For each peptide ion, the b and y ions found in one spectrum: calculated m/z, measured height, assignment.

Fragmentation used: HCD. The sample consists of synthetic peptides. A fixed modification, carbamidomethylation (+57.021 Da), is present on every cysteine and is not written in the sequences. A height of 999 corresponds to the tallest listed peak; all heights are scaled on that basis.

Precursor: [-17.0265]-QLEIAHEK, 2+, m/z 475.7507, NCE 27
147.11	120	y1
225.12	340	b2
276.16	230	y2
299.17	110	y5^2
354.17	470	b3
363.69	180	y6^2
413.21	330	y3
420.23	40	y7^2
467.25	240	b4
484.25	999	y4
538.29	20	b5
597.34	290	y5
675.35	40	b6
726.38	110	y6
804.39	40	b7

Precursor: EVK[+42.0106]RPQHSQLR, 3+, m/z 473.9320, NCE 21
175.12	20	y1
229.12	60	b2
320.68	60	y5^2
399.22	10	b3
416.26	50	y3
433.24	80	y7^2
459.25	80	b7^2
502.77	50	b8^2
503.29	210	y4
511.29	310	y8^2
596.34	999	y9^2
623.34	40	b10^2
640.35	60	y5
645.87	50	y10^2

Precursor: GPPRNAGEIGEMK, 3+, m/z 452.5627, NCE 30
147.11	90	y1
155.08	110	b2
278.15	170	y2
289.15	10	y5^2
297.16	20	b6^2
390.19	20	b8^2
407.20	10	y3
464.22	140	y4
522.28	10	b5
552.78	20	y10^2
577.30	100	y5
601.30	999	y11^2
650.34	40	b7
706.34	30	y6
763.37	40	y7
779.38	100	b8
948.45	10	y9

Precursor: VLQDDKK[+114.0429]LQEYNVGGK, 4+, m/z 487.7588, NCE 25
147.11	70	y1
180.62	30	y4^2
204.13	100	y2
213.16	440	b2
237.64	20	y5^2
261.16	779	y3
319.17	60	y6^2
341.22	70	b3
360.22	400	y4
394.89	20	b9^3
437.90	40	b10^3
447.72	40	y8^2
456.25	90	b4
474.27	659	y5
492.26	30	b11^3
498.26	100	y12^3
504.26	30	y9^2
530.27	80	b12^3
536.61	40	y13^3
571.27	20	b5
579.29	619	y14^3
591.83	60	b9^2
601.31	40	b15^3
616.99	999	y15^3
625.33	60	y10^2
637.33	360	y6
656.35	150	b10^2
737.88	120	b11^2
746.89	80	y12^2
766.37	340	y7
794.90	230	b12^2
804.40	440	y13^2
868.43	90	y14^2
894.43	110	y8
1007.52	20	y9

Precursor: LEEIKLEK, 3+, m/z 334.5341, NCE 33
147.11	959	y1
243.13	430	b2
259.17	30	y4^2
276.16	629	y2
315.71	130	y5^2
372.18	100	b3
380.23	20	y6^2
389.24	999	y3
444.76	30	y7^2
517.33	819	y4
613.36	110	b5
630.42	390	y5
759.46	80	y6

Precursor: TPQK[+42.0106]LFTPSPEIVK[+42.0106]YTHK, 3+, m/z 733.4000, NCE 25
147.11	120	y1
199.11	40	b2
379.22	20	b6^2
385.22	80	y3
409.23	90	y6^2
429.74	110	b7^2
465.77	90	y7^2
497.27	150	b4
521.78	30	b9^2
548.28	150	y4
578.82	999	y9^2
610.36	230	b5
622.34	30	y10^2
670.86	619	y11^2
718.39	260	y5
721.39	280	y12^2
757.42	210	b6
794.92	180	y13^2
817.46	310	y6
851.46	260	y14^2
858.47	390	b7
907.49	50	b15^2
930.54	200	y7
936.52	100	y15^2
1000.55	80	y16^2
1026.54	40	b17^2
1042.56	290	b9
1059.58	80	y8
1156.64	320	y9
1268.65	130	b11
1340.72	130	y11

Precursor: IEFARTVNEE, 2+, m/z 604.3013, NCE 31
148.06	210	y1
243.13	859	b2
277.10	60	y2
390.20	60	b3
391.15	80	y3
409.70	20	y7^2
466.25	30	b8^2
483.24	20	y8^2
530.77	40	b9^2
617.34	60	b5
718.39	50	b6
747.36	90	y6
817.46	200	b7
818.40	350	y7
931.50	240	b8
965.47	999	y8
1060.54	100	b9
1094.51	250	y9

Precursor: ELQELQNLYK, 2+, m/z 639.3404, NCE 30
147.11	340	y1
243.13	180	b2
310.18	519	y2
371.19	240	b3
389.73	50	y6^2
423.26	180	y3
518.28	130	y8^2
537.30	490	y4
574.82	30	y9^2
613.32	40	b5
665.36	689	y5
741.38	10	b6
778.45	779	y6
855.42	20	b7
907.49	999	y7
968.50	20	b8
1035.55	470	y8
1131.57	10	b9
1148.63	10	y9

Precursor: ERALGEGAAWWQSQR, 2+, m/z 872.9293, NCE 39
175.12	999	y1
286.15	653	b2
303.18	160	y2
357.19	160	b3
390.21	280	y3
470.27	53	b4
518.27	280	y4
521.26	40	b10^2
527.29	107	b5
656.34	240	b6
678.33	67	b12^2
704.35	373	y5
713.36	93	b7
784.39	213	b8
808.41	253	y14^2
855.43	693	b9
890.43	280	y6
961.46	226	y7
1032.50	133	y8
1041.51	426	b10
1089.52	546	y9
1218.57	146	y10
1227.59	160	b11
1275.59	546	y11
1355.65	80	b12
1388.67	213	y12
1442.68	67	b13
1459.71	266	y13

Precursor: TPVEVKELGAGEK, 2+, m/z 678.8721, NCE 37
147.11	440	y1
199.11	789	b2
276.16	120	y2
298.18	519	b3
333.18	340	y3
404.21	270	y4
416.23	70	y8^2
427.22	689	b4
461.24	819	y5
465.77	90	y9^2
526.29	150	b5
530.29	90	y10^2
574.32	689	y6
579.82	210	y11^2
628.35	599	y12^2
654.38	30	b6
703.36	779	y7
783.42	40	b7
831.46	999	y8
896.51	30	b8
930.53	739	y9
953.53	40	b9
1024.57	40	b10
1059.57	879	y10
1158.64	470	y11
1255.69	50	y12

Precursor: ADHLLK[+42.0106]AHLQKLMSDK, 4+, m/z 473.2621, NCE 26
147.11	270	y1
187.07	120	b2
240.61	20	y4^2
262.14	90	y2
297.15	180	y5^2
324.13	400	b3
349.17	360	y3
360.71	90	b6^2
361.20	30	y6^2
367.20	30	y9^3
390.88	20	y10^3
437.21	200	b4
447.58	100	y11^3
464.75	410	b8^2
470.95	310	b12^3
480.21	999	y4
481.77	190	y8^2
485.28	420	y12^3
514.63	50	b13^3
521.30	100	b9^2
522.97	400	y13^3
550.30	320	b5
568.66	619	y14^3
581.98	440	b15^3
585.32	270	b10^2
585.82	350	y10^2
593.30	320	y5
607.00	170	y15^3
649.37	350	b11^2
670.87	360	y11^2
705.91	30	b12^2
720.40	110	b6
721.39	90	y6
727.41	180	y12^2
783.96	30	y13^2
791.44	70	b7
962.53	30	y8